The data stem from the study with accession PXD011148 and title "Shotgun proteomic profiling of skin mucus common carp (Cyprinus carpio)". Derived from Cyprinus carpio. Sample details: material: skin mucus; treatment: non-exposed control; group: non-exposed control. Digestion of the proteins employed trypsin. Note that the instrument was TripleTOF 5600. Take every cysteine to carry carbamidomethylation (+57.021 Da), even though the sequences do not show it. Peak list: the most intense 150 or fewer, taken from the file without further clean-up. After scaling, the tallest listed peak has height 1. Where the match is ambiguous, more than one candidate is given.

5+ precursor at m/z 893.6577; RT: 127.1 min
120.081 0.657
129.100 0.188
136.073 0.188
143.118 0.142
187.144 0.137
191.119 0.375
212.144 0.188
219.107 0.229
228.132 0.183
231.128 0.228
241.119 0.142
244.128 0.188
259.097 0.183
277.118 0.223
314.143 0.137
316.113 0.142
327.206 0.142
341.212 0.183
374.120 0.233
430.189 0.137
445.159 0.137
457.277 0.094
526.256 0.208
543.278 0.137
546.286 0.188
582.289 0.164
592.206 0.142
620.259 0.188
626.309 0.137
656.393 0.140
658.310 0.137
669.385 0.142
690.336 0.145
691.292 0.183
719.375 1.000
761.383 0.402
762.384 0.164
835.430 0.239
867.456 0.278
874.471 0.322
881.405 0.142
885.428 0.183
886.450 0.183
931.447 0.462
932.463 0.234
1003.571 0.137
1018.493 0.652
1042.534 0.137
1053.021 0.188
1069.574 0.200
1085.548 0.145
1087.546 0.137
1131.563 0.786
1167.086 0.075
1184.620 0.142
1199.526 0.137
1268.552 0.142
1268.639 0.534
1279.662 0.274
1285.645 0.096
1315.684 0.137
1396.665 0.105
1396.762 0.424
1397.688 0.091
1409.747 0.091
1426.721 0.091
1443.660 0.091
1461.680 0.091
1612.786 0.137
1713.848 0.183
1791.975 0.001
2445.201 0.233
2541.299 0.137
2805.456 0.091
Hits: {"AFAEDKVIQTLADEEFVILNLVYETTDKHLSPDGQYVPR": "90%"}
Neutral mass: 4463.252 Da
Peak identities: y_6 719.375; y_8 +PD 931.447; y_9 +S 1018.493; y_10 +L 1131.563; y_11 +H 1268.639; y_14 +TDK 1612.786; y_15 +T 1713.848; y_18(2+) +VYE 1053.021; y_21 +LNL 2445.201; y_22(2+) +I 1279.662; y_23(3+) +V 886.450; b_7 761.383; b_8 +I 874.471; b_25(2+) 1426.721; y_11-NH3(2+) 626.309; y_22-NH3 2541.299; b_10-H2O 1085.548; b_10-H2O(2+) 543.278; a_2 191.119; internal LN 228.132; internal DK 244.128; internal EF 277.118; internal AED 316.113; internal DEE 374.120; imm. F 120.081; imm. Y 136.073; b_7 isotope 762.384